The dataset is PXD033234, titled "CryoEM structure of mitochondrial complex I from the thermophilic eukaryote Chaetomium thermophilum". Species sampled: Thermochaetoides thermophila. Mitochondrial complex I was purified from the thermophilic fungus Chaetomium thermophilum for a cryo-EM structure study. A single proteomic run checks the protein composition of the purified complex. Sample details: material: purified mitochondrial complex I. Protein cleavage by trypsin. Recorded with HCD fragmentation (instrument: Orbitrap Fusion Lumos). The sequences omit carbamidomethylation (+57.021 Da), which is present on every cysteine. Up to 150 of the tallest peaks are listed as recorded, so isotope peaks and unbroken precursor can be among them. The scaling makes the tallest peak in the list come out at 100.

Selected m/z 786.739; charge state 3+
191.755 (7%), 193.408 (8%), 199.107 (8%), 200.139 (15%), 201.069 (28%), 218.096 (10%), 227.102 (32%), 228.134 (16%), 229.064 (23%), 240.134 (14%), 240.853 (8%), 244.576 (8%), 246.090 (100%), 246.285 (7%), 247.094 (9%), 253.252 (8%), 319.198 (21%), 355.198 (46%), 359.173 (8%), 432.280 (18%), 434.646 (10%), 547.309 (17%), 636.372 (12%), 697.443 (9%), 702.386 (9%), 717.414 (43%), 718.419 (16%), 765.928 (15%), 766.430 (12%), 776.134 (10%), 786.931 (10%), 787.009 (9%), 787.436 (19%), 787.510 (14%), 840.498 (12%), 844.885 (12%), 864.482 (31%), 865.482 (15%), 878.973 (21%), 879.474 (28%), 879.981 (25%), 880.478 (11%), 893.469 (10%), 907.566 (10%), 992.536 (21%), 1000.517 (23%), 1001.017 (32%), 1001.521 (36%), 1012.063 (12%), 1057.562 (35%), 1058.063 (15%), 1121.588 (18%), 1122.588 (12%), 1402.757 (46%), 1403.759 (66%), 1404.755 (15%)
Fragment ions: 319.198 (y3 +TAK), 432.280 (y4 +L), 547.309 (y5 +D), 717.414 (y7 +GI), 864.482 (y8 +F), 992.536 (y9 +Q), 1121.588 (y10 +E), 1402.757 (y13 +PAL), 765.928 (y14 2+ +K), 878.973 (y16 2+ +PE), 1000.517 (y19 2+ +GGE), 246.090 (b2 +MN), 359.173 (b3 +L), 200.139 (y2-H2O), 229.064 (b2-NH3), 218.096 (a2), 199.107 (internal-EP-CO), 227.102 (internal-EP), 228.134 (internal-NL), 355.198 (internal-PEK), 636.372 (internal-PEKPAL), 247.094 (b2 13C), 718.419 (y7 13C), 766.430 (y14 2+ 13C), 865.482 (y8 13C), 879.474 (y16 2+ 13C), 879.981 (y16 2+ 13C2), 880.478 (y16 2+ 13C3), 1001.017 (y19 2+ 13C), 1001.521 (y19 2+ 13C2), 1122.588 (y10 13C), 1403.759 (y13 13C), 1404.755 (y13 13C2)
First choice: MNLGGEPEKPALEQFGIDLTAK
Match confidence: 99%
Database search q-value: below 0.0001 | Precursor neutral mass: 2357.195 Da | Order not fixed by the main ion series: M1-N2, G4-E6, P7-E8, P10-L12, G16-I17, T20-K22